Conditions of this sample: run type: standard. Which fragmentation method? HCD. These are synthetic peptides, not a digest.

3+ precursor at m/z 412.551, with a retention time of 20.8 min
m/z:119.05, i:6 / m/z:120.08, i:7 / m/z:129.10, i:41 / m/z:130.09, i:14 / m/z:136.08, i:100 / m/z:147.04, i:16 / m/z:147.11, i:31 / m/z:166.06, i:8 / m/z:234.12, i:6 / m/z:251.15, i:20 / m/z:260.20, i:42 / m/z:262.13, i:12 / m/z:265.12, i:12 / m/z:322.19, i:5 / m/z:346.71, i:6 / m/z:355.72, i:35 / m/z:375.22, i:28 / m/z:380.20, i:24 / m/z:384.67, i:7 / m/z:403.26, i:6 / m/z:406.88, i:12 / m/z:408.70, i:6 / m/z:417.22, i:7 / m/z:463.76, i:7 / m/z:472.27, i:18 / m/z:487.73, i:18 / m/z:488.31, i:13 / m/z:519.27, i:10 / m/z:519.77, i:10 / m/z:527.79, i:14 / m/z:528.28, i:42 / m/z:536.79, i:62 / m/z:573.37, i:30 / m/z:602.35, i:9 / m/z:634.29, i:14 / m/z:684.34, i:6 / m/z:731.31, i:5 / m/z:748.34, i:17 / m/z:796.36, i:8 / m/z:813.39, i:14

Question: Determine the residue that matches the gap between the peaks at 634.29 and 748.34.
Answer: The gap comes to 114.05. The residue that fits is asparagine (N), residue mass 114.04.

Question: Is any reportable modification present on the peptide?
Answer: None.

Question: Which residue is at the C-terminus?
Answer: Residue: lysine (K).

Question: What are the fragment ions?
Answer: 136.08 (Imm-Y) | 536.79 (y(9)^2) | 528.28 (y(9)-17^2) | 260.20 (y(2)) | 129.10 (y(1)-18) | 147.11 (y(1)) | 375.22 (y(3)) | 472.27 (y(8)^2) | 748.34 (b(6)) | 130.09 (y(1)-17) | 527.79 (y(9)-18^2) | 634.29 (b(5)) | 488.31 (y(4)) | 406.88 (precursor-17^3) | 265.12 (a(2)) | 602.35 (y(5)) | 463.76 (y(8)-17^2) | 731.31 (b(6)-17)

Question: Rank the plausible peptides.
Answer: YERGQNLDLK
Estimated confidence: 0.99

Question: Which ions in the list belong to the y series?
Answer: y1, y2, y3, y4, y5, y8 and y9.

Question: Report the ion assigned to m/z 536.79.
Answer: What appears at m/z 536.79 is y(9)^2, namely the last 9 residues (ERGQNLDLK), charge 2+.

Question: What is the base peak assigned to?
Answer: m/z 136.08 is identified as Imm-Y, representing the immonium ion of tyrosine.

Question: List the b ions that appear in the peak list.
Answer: b5 and b6.